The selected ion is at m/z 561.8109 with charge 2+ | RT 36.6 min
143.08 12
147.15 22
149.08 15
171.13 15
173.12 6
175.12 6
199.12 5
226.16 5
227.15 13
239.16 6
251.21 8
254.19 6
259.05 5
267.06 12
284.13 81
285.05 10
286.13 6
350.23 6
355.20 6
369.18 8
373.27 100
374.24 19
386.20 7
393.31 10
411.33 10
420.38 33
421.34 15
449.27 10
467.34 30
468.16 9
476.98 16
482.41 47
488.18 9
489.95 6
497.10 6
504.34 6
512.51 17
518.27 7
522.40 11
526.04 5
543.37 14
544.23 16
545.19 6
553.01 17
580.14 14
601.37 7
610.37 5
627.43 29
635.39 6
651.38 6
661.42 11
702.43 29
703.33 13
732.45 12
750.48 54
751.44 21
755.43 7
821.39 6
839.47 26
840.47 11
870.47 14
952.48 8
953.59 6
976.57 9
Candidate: VAIHTLDPEK (confidence 99%)
PTMs: none; Formula: C50H83N13O16; Theoretical neutral mass: 1121.6081 Da; Bond coverage: 8 of 9
Annotated peaks: a2 = 143.08, y1 = 147.15, b2 = 171.13, b3 = 284.13, y3-H2O = 355.20, y3 = 373.27, y3 M+1 = 374.24, a4 = 393.31, y7++ = 420.38, b4 = 421.34, y8++ = 476.98, y4 = 488.18, b5-H2O = 504.34, y9++ = 512.51, b5 = 522.40, p-H2O++ = 553.01, y5 = 601.37, b6 = 635.39, y6 = 702.43, y6 M+1 = 703.33, b7-H2O = 732.45, b7 = 750.48, b7 M+1 = 751.44, y7-H2O = 821.39, y7 = 839.47, y7 M+1 = 840.47, y8 = 952.48, b9 = 976.57

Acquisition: Sample details: material: plasma extracellular vesicles. The protein sample was treated with trypsin for digestion. Note that the data were acquired on Orbitrap Fusion Lumos with HCD fragmentation. Fragment masses are of low resolution, good to about 0.5 m/z.